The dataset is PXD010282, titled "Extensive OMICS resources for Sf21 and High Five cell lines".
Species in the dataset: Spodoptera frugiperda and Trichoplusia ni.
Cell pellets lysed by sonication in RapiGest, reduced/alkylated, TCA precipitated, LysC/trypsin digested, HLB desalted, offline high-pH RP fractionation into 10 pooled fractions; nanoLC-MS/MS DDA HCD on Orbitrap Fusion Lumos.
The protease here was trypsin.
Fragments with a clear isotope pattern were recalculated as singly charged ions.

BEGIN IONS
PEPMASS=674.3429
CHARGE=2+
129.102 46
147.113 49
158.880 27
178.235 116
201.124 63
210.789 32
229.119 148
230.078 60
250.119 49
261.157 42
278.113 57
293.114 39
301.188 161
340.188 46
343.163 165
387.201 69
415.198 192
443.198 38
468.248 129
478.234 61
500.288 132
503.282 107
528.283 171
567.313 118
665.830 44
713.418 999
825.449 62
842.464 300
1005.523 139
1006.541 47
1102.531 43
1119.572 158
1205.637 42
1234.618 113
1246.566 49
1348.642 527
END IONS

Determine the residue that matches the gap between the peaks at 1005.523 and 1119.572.
Delta = 114.049; match: asparagine (N) (residue mass 114.043).

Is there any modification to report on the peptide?
Modifications to report: none.

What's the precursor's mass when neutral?
The calculation (m/z − 1.00728) × 2 returns 1346.671 Da.

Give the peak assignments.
[(713.418, "y6"), (842.464, "y7"), (343.163, "b3"), (1119.572, "y9"), (229.119, "b2"), (1005.523, "y8"), (468.248, "int PIEQ"), (567.313, "int PIEQV"), (503.282, "y4"), (201.124, "a2"), (230.078, "int DN"), (278.113, "int NY"), (147.113, "y1"), (250.119, "int NY-28"), (340.188, "int EPI"), (129.102, "y1-18"), (665.830, "precursor-17^2"), (1102.531, "y9-17"), (293.114, "int YE")]

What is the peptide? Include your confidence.
LDNYEPIEQVK
Assignment confidence: 99%
Also possible: nothing close